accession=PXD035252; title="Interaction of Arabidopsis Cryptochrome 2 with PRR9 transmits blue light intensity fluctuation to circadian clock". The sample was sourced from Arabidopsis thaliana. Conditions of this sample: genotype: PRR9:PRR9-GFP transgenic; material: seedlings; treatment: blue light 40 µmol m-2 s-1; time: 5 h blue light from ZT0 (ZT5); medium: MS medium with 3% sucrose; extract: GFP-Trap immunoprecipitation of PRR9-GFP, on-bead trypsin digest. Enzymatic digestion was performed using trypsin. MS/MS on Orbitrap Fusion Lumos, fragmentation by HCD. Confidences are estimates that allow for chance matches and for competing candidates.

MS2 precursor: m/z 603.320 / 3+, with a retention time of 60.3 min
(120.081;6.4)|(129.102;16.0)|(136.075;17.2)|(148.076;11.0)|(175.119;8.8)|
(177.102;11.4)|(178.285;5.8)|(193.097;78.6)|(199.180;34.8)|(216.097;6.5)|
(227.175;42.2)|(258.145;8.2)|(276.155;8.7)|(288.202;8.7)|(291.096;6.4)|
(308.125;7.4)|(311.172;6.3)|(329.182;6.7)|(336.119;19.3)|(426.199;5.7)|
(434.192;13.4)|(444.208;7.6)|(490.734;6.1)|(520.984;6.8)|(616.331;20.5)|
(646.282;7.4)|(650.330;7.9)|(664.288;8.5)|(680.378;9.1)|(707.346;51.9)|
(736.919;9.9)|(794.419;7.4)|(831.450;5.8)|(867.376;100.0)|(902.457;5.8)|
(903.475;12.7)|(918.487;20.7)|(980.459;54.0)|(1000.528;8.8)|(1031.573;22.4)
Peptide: [Carbamidomethyl]-YDLNTIISSKPKDEK
How sure: likely, 65%
Observed mass: 1806.938 Da
Fragment matches:
(120.081;6.4) (?)|(129.102;16.0) (y(1)-H2O)|(136.075;17.2) (imm. Y)|(148.076;11.0) (?)|(175.119;8.8) (?)|
(177.102;11.4) (?)|(178.285;5.8) (?)|(193.097;78.6) (a(1))|(199.180;34.8) (?)|(216.097;6.5) (?)|
(227.175;42.2) (?)|(258.145;8.2) (y(2)-H2O)|(276.155;8.7) (y(2))|(288.202;8.7) (?)|(291.096;6.4) (?)|
(308.125;7.4) (a(2))|(311.172;6.3) (int(LNT-H2O))|(329.182;6.7) (int(LNT))|(336.119;19.3) (b(2))|(426.199;5.7) (?)|
(434.192;13.4) (?)|(444.208;7.6) (int(DLNT))|(490.734;6.1) (?)|(520.984;6.8) (?)|(616.331;20.5) (y(5))|
(646.282;7.4) (b(5)-H2O)|(650.330;7.9) (?)|(664.288;8.5) (b(5))|(680.378;9.1) (y(12)^2)|(707.346;51.9) (?)|
(736.919;9.9) (y(13)^2)|(794.419;7.4) (?)|(831.450;5.8) (y(7))|(867.376;100.0) (?)|(902.457;5.8) (?)|
(903.475;12.7) (?)|(918.487;20.7) (y(8))|(980.459;54.0) (?)|(1000.528;8.8) (?)|(1031.573;22.4) (y(9))